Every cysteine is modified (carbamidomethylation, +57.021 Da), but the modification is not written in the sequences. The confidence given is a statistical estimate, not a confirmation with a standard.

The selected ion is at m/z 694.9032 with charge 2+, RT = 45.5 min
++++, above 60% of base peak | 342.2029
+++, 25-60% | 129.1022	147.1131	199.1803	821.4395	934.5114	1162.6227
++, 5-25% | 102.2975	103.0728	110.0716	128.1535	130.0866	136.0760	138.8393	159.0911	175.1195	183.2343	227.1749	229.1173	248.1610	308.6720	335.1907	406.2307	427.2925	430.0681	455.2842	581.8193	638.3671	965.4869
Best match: ILDLLKGTEASTK
Posterior probability: 99%
Could also be: none
PTMs: none
Formula: C61H109N15O21
Calculated monoisotopic mass: 1387.7922 Da
Precursor mass error: -0.3 ppm
Matched intensity: 83%
Annotated peaks: 147.1131 (y1), 248.1610 (y2), 335.1907 (y3), 406.2307 (y4), 821.4395 (y8), 934.5114 (y9), 1162.6227 (y11), 581.8193 (y11++), 638.3671 (y12++), 227.1749 (b2), 342.2029 (b3), 455.2842 (b4), 129.1022 (y1-H2O), 130.0866 (y1-NH3), 199.1803 (a2), 427.2925 (a4), 229.1173 (int LD)

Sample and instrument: Taxon: Homo sapiens. Sample details: run type: fraction series; material: kidney cortex biopsy, pooled; fraction: gel slice 12. The digestion used trypsin. Data acquired on Q Exactive HF.